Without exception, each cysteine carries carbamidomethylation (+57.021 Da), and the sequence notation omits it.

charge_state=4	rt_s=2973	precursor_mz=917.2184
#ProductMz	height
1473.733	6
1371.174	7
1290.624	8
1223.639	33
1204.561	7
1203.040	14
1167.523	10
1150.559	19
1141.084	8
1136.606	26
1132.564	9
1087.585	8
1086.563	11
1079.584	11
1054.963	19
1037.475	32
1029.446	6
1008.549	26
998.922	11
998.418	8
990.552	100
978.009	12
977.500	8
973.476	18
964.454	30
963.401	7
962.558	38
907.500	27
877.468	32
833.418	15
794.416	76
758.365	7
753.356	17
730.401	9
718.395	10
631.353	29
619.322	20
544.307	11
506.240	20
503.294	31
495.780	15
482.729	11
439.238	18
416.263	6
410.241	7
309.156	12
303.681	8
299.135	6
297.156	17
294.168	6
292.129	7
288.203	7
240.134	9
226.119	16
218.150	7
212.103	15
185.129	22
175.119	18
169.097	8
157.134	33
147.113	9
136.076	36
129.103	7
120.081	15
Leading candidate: HRPEPLFIPPPPSYNPNPAASYSGATLYQSQLR (prob. 99%)
Monoisotopic mass: 3664.8427 Da
Explained intensity: 59%
Organism: Homo sapiens
Precursor neutral mass: 3664.844 Da
Order taken from the database: H1-R2, P3-L6, P10-N17, P18-A20, S21-Y22
Fragment matches:
y1	175.119
y2	288.203
y3	416.263
y4	503.294
y5	631.353
y6	794.416
y7	907.500
y8	1008.549
y9	1079.584
y10	1136.606
y11	1223.639
y13	1473.733
b2	294.168
b6	730.401
b7	877.468
b7 2+	439.238
b8	990.552
b8 2+	495.780
b9 2+	544.307
b17 2+	977.500
b26-H2O 2+	1371.174
a8	962.558
int PA	169.097
int NP	212.103
int PAA	240.134
int YQ	292.129
int PNP	309.156
imm F	120.081
imm Y	136.076
b17 2+ iso1	978.009

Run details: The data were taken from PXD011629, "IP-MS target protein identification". Conditions of this sample: material: SDS-PAGE gel band of immunoprecipitate; treatment: immunoprecipitation with monoclonal antibody; extract: antibody pull-down, in-gel digest. Protease used: trypsin. Peptides were fragmented with HCD.